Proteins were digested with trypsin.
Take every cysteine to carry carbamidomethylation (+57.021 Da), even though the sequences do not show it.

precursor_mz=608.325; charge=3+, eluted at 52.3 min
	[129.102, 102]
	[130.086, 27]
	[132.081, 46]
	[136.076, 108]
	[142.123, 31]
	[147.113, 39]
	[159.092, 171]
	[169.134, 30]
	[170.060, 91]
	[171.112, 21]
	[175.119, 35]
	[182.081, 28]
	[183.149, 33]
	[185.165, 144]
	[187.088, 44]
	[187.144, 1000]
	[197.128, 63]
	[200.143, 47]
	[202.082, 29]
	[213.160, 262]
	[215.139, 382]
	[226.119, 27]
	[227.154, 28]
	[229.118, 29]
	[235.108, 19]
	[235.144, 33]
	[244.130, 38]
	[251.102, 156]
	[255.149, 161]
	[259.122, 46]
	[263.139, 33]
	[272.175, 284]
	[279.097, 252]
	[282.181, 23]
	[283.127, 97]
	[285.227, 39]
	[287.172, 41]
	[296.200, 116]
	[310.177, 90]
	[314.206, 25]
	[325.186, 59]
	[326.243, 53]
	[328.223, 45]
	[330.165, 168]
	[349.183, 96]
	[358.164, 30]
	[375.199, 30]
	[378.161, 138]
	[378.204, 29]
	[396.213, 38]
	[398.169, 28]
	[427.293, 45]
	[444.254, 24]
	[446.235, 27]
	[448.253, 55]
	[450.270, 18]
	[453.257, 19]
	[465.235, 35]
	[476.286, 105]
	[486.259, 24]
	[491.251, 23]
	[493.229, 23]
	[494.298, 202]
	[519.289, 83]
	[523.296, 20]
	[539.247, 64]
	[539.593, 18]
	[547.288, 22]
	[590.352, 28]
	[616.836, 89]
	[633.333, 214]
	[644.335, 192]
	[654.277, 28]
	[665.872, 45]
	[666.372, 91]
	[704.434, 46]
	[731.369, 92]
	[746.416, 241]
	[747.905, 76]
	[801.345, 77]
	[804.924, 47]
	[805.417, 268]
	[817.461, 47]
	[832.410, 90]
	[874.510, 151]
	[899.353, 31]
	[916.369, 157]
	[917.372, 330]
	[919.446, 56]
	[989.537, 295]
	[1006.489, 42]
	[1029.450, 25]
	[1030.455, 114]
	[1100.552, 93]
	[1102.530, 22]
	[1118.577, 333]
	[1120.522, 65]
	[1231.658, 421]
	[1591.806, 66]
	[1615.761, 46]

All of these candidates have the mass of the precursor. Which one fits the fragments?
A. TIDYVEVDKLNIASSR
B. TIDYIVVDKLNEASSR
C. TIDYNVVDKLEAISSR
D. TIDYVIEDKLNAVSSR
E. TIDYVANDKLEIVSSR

D

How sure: 0.99
Assigned peaks: 175.119 y1 +R, 349.183 y3 +SS, 448.253 y4 +V, 519.289 y5 +A, 633.333 y6 +N, 746.416 y7 +L, 874.510 y8 +K, 989.537 y9 +D, 1118.577 y10 +E, 1231.658 y11 +I, 665.872 y12^2 +V, 215.139 b2 +TI, 330.165 b3 +D, 493.229 b4 +Y, 1591.806 y14-17, 197.128 b2-18, 187.144 a2, 465.235 a4, 171.112 int. AV, 185.165 int. VI-28, 213.160 int. VI, 229.118 int. ID, 235.144 int. YV-28, 244.130 int. DK, 251.102 int. DY-28, 263.139 int. YV, 279.097 int. DY, 486.259 int. IEDK, 491.251 int. IDYV, 136.076 imm Y